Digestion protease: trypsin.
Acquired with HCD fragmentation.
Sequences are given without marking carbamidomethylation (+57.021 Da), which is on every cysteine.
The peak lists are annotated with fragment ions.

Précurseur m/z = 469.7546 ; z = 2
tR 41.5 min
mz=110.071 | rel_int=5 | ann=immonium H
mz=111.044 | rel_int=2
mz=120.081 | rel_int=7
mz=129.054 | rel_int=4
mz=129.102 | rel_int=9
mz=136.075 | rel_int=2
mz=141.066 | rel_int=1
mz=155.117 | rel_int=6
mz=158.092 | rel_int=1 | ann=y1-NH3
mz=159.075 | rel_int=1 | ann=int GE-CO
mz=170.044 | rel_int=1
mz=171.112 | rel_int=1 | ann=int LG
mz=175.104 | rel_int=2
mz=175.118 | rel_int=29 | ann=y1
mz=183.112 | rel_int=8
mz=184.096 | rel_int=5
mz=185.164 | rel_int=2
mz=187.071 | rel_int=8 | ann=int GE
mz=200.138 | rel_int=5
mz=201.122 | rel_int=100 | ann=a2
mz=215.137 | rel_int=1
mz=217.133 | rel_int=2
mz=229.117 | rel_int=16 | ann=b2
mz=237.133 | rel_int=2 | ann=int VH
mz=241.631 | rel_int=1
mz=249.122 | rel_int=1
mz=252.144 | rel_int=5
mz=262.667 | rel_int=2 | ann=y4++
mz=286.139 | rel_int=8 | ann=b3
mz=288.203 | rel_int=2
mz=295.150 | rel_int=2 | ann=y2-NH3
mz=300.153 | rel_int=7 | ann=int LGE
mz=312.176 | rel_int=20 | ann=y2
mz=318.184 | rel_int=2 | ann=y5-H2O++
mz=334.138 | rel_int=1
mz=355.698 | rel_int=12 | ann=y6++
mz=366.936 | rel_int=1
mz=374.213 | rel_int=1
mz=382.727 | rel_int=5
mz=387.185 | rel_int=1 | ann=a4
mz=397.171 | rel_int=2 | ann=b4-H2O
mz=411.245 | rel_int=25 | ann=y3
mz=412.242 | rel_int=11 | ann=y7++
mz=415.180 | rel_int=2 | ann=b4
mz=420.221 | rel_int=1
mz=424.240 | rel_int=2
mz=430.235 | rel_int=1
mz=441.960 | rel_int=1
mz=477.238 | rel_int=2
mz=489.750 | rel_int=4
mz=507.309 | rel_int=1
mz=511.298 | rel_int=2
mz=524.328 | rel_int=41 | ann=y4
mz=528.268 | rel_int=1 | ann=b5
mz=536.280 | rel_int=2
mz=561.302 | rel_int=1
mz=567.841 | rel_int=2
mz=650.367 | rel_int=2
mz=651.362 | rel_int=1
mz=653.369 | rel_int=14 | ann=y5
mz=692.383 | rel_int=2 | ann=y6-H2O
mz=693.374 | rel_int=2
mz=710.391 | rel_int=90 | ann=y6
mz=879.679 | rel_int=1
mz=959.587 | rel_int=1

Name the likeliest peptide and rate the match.
* N(deam)LGELVHR | very strong, 99%

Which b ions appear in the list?
b2, b3, b4 and b5.

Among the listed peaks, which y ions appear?
y1, y2, y3, y4, y5, y6 and y7.

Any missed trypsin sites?
Zero.